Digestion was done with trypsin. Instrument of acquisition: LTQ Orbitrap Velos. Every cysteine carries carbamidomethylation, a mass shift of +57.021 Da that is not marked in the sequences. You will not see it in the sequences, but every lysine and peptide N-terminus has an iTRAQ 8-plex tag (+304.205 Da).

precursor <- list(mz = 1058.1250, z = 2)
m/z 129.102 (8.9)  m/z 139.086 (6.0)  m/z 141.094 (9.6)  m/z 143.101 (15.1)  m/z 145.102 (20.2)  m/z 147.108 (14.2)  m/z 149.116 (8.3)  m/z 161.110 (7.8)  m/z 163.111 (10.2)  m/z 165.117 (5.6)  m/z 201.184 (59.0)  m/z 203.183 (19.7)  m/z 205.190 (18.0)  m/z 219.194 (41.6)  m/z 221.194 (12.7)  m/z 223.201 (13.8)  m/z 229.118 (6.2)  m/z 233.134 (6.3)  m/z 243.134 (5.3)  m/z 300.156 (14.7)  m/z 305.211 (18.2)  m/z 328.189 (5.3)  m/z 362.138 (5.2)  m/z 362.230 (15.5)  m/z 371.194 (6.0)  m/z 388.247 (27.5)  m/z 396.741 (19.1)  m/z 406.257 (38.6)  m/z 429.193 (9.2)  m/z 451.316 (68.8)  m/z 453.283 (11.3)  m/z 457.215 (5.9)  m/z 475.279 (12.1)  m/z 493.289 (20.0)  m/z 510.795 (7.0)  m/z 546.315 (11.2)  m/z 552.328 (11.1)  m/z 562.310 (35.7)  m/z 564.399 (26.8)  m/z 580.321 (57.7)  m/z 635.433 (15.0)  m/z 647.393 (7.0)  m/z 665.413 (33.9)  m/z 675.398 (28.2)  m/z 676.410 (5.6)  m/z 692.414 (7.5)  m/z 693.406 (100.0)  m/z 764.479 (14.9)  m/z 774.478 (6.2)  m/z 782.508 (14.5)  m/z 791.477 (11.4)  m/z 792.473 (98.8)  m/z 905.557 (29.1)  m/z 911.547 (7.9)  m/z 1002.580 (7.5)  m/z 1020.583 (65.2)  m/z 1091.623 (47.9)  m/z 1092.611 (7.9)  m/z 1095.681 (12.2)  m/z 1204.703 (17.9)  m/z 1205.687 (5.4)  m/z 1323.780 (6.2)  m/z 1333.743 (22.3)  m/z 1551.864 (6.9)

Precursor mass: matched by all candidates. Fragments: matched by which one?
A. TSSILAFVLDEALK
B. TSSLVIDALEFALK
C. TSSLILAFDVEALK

Select B (TSSLVIDALEFALK). Matching the b and y ions to the spectrum gives 9 for A, 17 for B and 9 for C.

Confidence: 99%
Fragment matches:
229.12,int ID
243.13,int LE
300.16,int IDA
305.21,intact tag
406.26,b1
429.19,int DALE
451.32,y1
475.28,b2-H2O
493.29,b2
552.33,a3
562.31,b3-H2O
564.40,y2
580.32,b3
635.43,y3
665.41,a4
675.40,b4-H2O
693.41,b4
764.48,a5
782.51,y4
792.47,b5
905.56,b6
911.55,y5
1002.58,b7-H2O
1020.58,b7
1091.62,b8
1204.70,b9
1323.78,y9
1333.74,b10
1551.86,b12